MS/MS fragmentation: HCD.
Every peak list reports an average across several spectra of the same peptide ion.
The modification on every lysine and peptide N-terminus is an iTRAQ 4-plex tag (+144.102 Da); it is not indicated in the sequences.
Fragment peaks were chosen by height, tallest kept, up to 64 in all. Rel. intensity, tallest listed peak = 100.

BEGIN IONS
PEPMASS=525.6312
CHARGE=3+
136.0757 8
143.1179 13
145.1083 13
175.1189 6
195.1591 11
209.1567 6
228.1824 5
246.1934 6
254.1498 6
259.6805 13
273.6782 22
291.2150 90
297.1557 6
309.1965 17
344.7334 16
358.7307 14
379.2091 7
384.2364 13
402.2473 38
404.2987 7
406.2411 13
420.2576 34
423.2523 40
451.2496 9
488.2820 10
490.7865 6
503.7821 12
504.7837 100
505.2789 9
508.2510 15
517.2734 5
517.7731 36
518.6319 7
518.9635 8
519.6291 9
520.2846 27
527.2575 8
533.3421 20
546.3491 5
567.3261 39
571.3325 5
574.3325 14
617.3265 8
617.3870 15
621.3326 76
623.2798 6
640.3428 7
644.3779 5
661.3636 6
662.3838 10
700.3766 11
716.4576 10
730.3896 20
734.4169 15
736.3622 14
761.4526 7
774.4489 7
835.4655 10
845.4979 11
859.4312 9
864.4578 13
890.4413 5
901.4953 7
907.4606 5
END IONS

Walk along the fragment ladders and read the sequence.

The precursor at m/z 525.6312 with charge 3+ has a neutral mass of 1573.872 Da.

y ions: C-terminus first, starting mass water plus a proton (19.018):
y1 291.2150: +272.1972 = K(+144.10)
y2 420.2576: +129.0426 = E
y3 567.3261: +147.0685 = F
y4 730.3896: +163.0635 = Y
y5 859.4312: +129.0416 = E
From the last y ion to the whole peptide (MH+): 715.45 = a gap of unknown composition

The b series goes from the N-terminus, and its starting value is a proton (1.007):
b2 546.3491: +545.3418 = perhaps E + K(+144.10), after taking off the terminal +144.10 (order unknown)
b3 617.3870: +71.0379 = A
b4 716.4576: +99.0706 = V
b5 845.4979: +129.0403 = E

Result: [gap 545.3418]AVEYFEK, incomplete where a mass is shown.

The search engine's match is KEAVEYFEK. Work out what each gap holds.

The gap of 545.3418 is [+144.1021]-K[+144.1021]E, calculated 545.342.
Calculated mass 1573.872 Da; observed 1573.872 Da.

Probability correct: 99%
What each peak is: 136.0757: immonium Y; 145.1083: cleaved tag; 209.1567: b1^2; 273.6782: b2^2; 291.2150: y1; 309.1965: b3^2; 358.7307: b4^2; 402.2473: y2-H2O; 420.2576: y2; 423.2523: b5^2; 504.7837: b6^2; 505.2789: b6^2 M+1; 519.6291: p-H2O^3; 546.3491: b2; 567.3261: y3; 617.3870: b3; 716.4576: b4; 730.3896: y4; 845.4979: b5; 859.4312: y5